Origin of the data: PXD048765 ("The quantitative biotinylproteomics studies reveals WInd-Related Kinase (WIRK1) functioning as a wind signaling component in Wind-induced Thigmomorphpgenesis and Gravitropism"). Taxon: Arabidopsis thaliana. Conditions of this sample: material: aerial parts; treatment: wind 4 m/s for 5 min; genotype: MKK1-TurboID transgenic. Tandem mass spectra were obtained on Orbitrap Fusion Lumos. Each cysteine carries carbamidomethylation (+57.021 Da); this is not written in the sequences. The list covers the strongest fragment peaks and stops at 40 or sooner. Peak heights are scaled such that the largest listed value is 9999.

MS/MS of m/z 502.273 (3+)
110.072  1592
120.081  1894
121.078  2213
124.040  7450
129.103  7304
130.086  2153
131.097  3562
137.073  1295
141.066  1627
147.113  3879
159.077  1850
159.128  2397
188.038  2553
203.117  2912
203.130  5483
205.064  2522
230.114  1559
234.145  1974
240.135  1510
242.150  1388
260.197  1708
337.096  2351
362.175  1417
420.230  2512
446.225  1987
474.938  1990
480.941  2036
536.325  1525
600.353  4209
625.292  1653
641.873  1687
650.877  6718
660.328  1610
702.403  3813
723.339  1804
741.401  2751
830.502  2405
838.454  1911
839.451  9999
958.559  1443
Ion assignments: y1 (147.113); y2 (260.197); y6 (702.403); y7 (830.502); y8 (958.559); y9++ (536.325); y11++ (600.353); y12++ (650.877); b2 (205.064); y1-H2O (129.103); y1-NH3 (130.086); y12-H2O++ (641.873); b2-CH4SO (141.066); precursor-CH4SO+++ (480.941); internal-TGA (230.114); internal-GAI (242.150)
Likeliest peptide: GM[+15.9949]TGAIQKAEEILK - almost certain
Modified residues: oxidation on M2 | Chemical formula: C64H113N17O22S | Share of listed intensity explained: 41% | Backbone bonds with an ion: 8 of 13 | Protein match: Cysteine synthase, chloroplastic/chromoplastic (OASB, P47999) | Species: Arabidopsis thaliana | Residues whose order the peaks leave open: G1-M2, G4-A5, A9-I12